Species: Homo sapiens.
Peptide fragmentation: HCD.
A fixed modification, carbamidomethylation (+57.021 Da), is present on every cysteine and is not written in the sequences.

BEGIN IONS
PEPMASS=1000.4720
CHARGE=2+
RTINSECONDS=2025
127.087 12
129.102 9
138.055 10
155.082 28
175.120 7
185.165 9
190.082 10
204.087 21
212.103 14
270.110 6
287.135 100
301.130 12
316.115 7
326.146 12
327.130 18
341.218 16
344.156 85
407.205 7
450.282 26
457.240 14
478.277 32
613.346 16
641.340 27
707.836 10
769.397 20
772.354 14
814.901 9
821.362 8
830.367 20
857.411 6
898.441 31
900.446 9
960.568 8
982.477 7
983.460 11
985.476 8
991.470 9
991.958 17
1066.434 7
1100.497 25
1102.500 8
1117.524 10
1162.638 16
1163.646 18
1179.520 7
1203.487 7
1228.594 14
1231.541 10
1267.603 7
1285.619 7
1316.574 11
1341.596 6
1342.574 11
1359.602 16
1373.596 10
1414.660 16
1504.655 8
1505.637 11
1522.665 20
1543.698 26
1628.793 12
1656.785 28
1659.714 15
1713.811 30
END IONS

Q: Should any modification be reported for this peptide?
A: None.

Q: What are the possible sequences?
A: VLQHYQESDKGEELGPGN
Probability: 0.99

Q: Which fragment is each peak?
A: 127.087 internal-GP-CO, 155.082 internal-GP, 185.165 a2, 190.082 y2, 212.103 internal-GPG, 270.110 y3-NH3, 287.135 y3, 301.130 internal-HY, 316.115 internal-GEE, 326.146 y4-H2O, 327.130 y4-NH3, 341.218 b3, 344.156 y4, 450.282 a4, 457.240 y5, 478.277 b4, 613.346 a5, 641.340 b5, 707.836 b12(2+), 769.397 b6, 772.354 y8, 821.362 y15-H2O(2+), 830.367 y15(2+), 857.411 b15(2+), 898.441 b7, 900.446 y9, 985.476 b8, 991.470 precursor-H2O(2+), 991.958 precursor-NH3(2+), 1100.497 b9, 1102.500 y11, 1228.594 b10, 1231.541 y12, 1267.603 b11-H2O, 1285.619 b11, 1341.596 y13-H2O, 1342.574 y13-NH3, 1359.602 y13, 1414.660 b12, 1504.655 y14-H2O, 1505.637 y14-NH3, 1522.665 y14, 1543.698 b13, 1628.793 a14, 1656.785 b14, 1659.714 y15, 1713.811 b15